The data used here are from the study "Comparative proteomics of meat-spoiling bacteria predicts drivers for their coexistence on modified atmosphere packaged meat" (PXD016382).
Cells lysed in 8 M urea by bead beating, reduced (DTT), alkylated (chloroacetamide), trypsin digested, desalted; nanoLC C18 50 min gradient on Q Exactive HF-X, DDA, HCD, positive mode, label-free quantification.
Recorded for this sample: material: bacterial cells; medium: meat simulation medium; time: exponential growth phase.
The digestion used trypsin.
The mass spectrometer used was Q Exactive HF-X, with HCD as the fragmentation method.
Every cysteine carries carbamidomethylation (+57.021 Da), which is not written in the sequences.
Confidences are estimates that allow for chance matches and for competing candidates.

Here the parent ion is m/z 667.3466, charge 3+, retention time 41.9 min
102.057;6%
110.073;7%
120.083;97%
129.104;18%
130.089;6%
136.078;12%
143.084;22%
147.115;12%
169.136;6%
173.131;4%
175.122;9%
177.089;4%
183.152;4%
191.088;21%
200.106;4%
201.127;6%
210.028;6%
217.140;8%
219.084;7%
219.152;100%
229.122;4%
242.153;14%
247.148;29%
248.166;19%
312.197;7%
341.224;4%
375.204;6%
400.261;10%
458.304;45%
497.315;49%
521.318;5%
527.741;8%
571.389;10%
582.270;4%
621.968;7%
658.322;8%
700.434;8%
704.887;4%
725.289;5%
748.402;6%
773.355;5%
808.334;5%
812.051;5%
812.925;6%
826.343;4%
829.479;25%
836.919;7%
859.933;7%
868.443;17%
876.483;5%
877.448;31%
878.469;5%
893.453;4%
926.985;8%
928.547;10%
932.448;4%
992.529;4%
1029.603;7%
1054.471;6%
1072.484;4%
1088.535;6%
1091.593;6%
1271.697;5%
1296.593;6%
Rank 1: FVEESHNQTVEELPITK
Probability correct: 0.99
Mods: none
Error: +14.1 ppm
Share of listed intensity explained: 65%
From protein: DNA-binding protein Spo0J-like (noc, A0A1D2JYU8)
Residues: 22-38
Precursor neutral mass: 1999.018 Da
Order taken from the database: N7-Q8, P14-I15
Fragment annotation: 102.06 (immonium E), 110.07 (immonium H), 120.08 (immonium F), 129.10 (y1-H2O), 130.09 (y1-NH3), 147.12 (y1), 173.13 (internal TV-CO), 201.13 (internal TV), 219.15 (a2), 229.12 (internal VE), 247.15 (b2), 248.17 (y2), 312.20 (internal PIT), 458.30 (y4), 527.74 (b9-H2O(2+)), 571.39 (y5), 700.43 (y6), 704.89 (y12(2+)), 748.40 (y13(2+)), 812.93 (y14(2+)), 826.34 (b7-NH3), 829.48 (y7), 868.44 (y15-H2O(2+)), 877.45 (y15(2+)), 926.99 (y16(2+)), 928.55 (y8), 1029.60 (y9), 1054.47 (b9-H2O), 1072.48 (b9), 1271.70 (y11)